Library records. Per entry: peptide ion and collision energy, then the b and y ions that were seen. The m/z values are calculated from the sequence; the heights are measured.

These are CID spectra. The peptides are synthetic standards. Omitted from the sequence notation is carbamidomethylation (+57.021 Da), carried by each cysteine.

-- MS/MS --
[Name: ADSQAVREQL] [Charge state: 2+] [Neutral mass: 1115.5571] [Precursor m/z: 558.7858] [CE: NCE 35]
  m/z (Th)   Relative annotation
--------------------------------
   187.071         20        b_2
   260.160         40        y_2
   274.103         30        b_3
   389.203         70        y_3
   402.162         50        b_4
   422.238         40    y_7(2+)
   429.209         60    b_8(2+)
   465.754        240    y_8(2+)
   473.199        180        b_5
   493.239       1000    b_9(2+)
   523.267         30    y_9(2+)
   545.304        590        y_4
   572.267        230        b_6
   644.373        270        y_5
   715.410        200        y_6
   728.369        210        b_7
   843.468         30        y_7
   857.411        120        b_8
   930.500         20        y_8
   985.470         40        b_9

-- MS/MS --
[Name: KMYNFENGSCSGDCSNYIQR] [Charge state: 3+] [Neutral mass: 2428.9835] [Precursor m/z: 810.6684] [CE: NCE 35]
  m/z (Th)   Relative annotation
--------------------------------
   260.143         54        b_2
   269.128         27    b_4(2+)
   303.178        270        y_2
   347.188         27    y_5(2+)
   407.184         81    b_6(2+)
   416.262        703        y_3
   423.206        108        b_3
   464.205         81    b_7(2+)
   470.719        108    y_7(2+)
   528.232        108    y_8(2+)
   536.232        189    b_9(2+)
   537.249        108        b_4
   556.743        162    y_9(2+)
   579.325        514        y_4
   600.259        243   y_10(2+)
   616.247        108   b_10(2+)
   659.763        189   b_11(2+)
   680.274        432   y_11(2+)
   684.317        297        b_5
   688.274        297   b_12(2+)
   693.368        487        y_5
   723.790        216   y_12(2+)
   745.787        595   b_13(2+)
   752.301        324   y_13(2+)
   780.400       1000        y_6
   825.803        162   b_14(2+)
   869.319        135   b_15(2+)
   873.844        189   y_15(2+)
   926.340        406   b_16(2+)
   927.403        351        b_7
   940.431        487        y_7
   947.378        297   y_16(2+)
   984.424        216        b_8
  1004.400        216   y_17(2+)
  1007.872        567   b_17(2+)
  1055.458        541        y_8
  1064.414        378   b_18(2+)
  1071.456        297        b_9
  1085.931        189   y_18(2+)
  1112.479        378        y_9
  1128.443        378   b_19(2+)
  1151.452        135   y_19(2+)
  1199.511        351       y_10
  1231.487        243       b_10
  1318.519        108       b_11
  1359.542         27       y_11
  1375.541         81       b_12
  1490.568         81       b_13

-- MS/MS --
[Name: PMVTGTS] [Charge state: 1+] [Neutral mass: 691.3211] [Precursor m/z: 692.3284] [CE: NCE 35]
  m/z (Th)   Relative annotation
--------------------------------
   229.101        318        b_2
   328.169        500        b_3
   365.167        136        y_4
   429.217        500        b_4
   464.235        303        y_5
   486.238        364        b_5
   587.286       1000        b_6
   595.276         61        y_6

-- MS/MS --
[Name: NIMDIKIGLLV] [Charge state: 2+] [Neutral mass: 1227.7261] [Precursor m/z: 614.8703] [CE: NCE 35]
  m/z (Th)   Relative annotation
--------------------------------
   228.134        260        b_2
   231.170        130        y_2
   359.175        104        b_3
   401.276         26        y_4
   414.736         26    b_7(2+)
   474.202        104        b_4
   499.789         65    b_9(2+)
   514.360        104        y_5
   556.331        455   b_10(2+)
   557.849        234   y_10(2+)
   587.286        779        b_5
   642.455        169        y_6
   715.381         52        b_6
   755.539         78        y_7
   828.465         39        b_7
   870.566        299        y_8
   885.486         78        b_8
   998.570        156        b_9
  1001.606       1000        y_9
  1111.654         39       b_10

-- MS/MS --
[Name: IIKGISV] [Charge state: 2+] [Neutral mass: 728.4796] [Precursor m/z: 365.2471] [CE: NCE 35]
  m/z (Th)   Relative annotation
--------------------------------
   118.086         50        y_1
   205.118        140        y_2
   227.175        290        b_2
   306.708         20    b_6(2+)
   375.224         10        y_4
   503.319       1000        y_5
   525.376        150        b_5
   612.408        200        b_6
   616.403        100        y_6

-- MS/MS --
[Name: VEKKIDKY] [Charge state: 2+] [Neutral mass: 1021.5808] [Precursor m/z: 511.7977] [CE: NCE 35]
  m/z (Th)   Relative annotation
--------------------------------
   182.081         40        y_1
   229.118        120        b_2
   310.176        190        y_2
   357.213         60        b_3
   397.742        380    y_6(2+)
   421.261       1000    b_7(2+)
   425.203         50        y_3
   462.263        100    y_7(2+)
   485.308        140        b_4
   538.287         70        y_4
   598.392         70        b_5
   666.382        200        y_5
   713.419        300        b_6
   794.477        300        y_6
   841.514         40        b_7
   923.520         20        y_7